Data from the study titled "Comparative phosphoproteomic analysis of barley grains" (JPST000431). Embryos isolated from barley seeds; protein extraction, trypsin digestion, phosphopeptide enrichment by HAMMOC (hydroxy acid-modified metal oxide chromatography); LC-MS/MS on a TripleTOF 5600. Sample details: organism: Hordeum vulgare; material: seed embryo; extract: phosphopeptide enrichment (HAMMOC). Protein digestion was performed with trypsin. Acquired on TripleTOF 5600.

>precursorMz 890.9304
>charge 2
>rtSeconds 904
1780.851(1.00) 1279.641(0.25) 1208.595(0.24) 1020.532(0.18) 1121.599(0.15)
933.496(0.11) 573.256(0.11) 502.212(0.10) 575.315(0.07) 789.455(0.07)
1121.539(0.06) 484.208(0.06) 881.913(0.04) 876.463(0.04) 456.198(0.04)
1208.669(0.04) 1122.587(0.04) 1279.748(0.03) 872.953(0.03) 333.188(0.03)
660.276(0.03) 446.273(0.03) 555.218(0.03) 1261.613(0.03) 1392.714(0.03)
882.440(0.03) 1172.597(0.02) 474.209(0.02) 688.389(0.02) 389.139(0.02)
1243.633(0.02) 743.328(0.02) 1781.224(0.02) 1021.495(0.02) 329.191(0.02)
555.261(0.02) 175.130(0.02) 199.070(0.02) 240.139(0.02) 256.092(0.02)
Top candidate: DTN[Deamidated]GIASTSGSTIELSAR
Reliability: 0.95
Theoretical neutral mass: 1779.8487 Da
Error: -1.3 ppm
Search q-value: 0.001
Precursor neutral mass: 1779.846 Da
Fragment matches: 199.070 [b2-18], 333.188 [y3], 446.273 [y4], 484.208 [b5-18], 502.212 [b5], 573.256 [b6], 575.315 [y5], 660.276 [b7], 688.389 [y6], 743.328 [b8-18], 789.455 [y7], 876.463 [y8], 881.913 [p-18^2], 933.496 [y9], 1020.532 [y10], 1121.599 [y11], 1208.595 [y12], 1261.613 [y13-18], 1279.641 [y13], 1392.714 [y14], 1780.851 [p]